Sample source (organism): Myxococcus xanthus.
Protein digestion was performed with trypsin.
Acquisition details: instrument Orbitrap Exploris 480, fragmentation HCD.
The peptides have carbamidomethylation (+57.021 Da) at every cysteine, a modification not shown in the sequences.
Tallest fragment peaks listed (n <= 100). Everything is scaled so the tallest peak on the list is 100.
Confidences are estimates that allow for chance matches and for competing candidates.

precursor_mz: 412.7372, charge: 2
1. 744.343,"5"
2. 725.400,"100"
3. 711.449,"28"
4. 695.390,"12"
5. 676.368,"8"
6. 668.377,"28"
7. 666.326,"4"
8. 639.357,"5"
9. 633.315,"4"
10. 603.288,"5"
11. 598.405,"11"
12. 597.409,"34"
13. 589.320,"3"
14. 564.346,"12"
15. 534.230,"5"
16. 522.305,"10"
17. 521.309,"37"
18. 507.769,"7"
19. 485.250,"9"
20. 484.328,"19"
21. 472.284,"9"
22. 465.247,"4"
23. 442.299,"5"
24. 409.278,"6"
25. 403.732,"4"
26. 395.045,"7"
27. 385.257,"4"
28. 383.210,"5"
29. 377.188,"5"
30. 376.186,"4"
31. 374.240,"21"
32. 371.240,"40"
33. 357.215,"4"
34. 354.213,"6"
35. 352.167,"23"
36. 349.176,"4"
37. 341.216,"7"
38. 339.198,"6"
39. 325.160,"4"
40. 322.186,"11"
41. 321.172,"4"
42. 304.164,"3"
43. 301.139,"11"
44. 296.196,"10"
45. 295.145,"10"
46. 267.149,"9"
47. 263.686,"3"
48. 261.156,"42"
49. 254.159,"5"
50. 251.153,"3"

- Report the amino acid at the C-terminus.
  K, that is, lysine.

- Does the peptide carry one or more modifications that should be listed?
  No modifications to list.

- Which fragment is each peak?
  y2 (261.156), y3 (374.240), y4 (521.309), y5 (668.377), y6 (725.400), b3 (304.164), y3-NH3 (357.215), p-H2O++ (403.732), int(GFF) (352.167), int(GFFL) (465.247)

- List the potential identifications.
  VGFFLNK
Conf.: very strong
Apparently also in the isolation window: INLLPVR, 2+, precursor 412.77. Ions: b3 (341.216), y3 (371.240), y4 (484.328), y5 (597.409), y6 (711.449)